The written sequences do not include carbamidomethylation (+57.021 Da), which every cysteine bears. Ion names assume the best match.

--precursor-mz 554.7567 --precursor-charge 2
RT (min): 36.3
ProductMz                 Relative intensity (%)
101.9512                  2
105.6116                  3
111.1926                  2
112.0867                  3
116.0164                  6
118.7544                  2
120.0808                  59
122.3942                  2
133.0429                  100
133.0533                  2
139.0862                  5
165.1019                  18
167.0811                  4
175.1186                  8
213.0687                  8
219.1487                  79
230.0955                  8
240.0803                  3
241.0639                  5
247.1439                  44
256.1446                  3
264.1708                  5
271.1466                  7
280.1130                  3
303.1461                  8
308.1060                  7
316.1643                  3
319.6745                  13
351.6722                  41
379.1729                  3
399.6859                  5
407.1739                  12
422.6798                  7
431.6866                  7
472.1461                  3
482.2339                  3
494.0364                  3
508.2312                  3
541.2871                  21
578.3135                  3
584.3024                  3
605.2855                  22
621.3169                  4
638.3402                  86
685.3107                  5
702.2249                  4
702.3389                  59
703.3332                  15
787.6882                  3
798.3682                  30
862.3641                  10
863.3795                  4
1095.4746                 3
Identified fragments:
mz,ion
112.0867,imm R-NH3
120.0808,imm F
133.0429,imm C(cam)
175.1186,y1
219.1487,a2
247.1439,b2
271.1466,y4-CH4SO++
280.1130,internal FC-CO
303.1461,y4++
308.1060,internal FC
319.6745,y5-CH4SO++
351.6722,y5++
399.6859,y6-CH4SO++
407.1739,b3
431.6866,y6++
508.2312,y3
541.2871,y4-CH4SO
605.2855,y4
638.3402,y5-CH4SO
685.3107,y5-NH3
702.3389,y5
798.3682,y6-CH4SO
862.3641,y6
ID: VFCPPWM(+15.99)R (confidence 99%)
Molecular formula: C51H73N13O11S2; Error: -0.5 ppm; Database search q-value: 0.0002; Protein match: LOW QUALITY PROTEIN: complement factor I (cfi, A0ABM3EF61); Location: 123-130; Species: Salmo salar

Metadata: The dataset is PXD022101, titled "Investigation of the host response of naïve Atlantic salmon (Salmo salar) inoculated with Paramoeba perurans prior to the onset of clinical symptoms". The sample under study is from Salmo salar. Sample details: material: blood serum. Proteins were subjected to digestion with trypsin. Tandem mass spectra were obtained on Q Exactive by means of HCD fragmentation.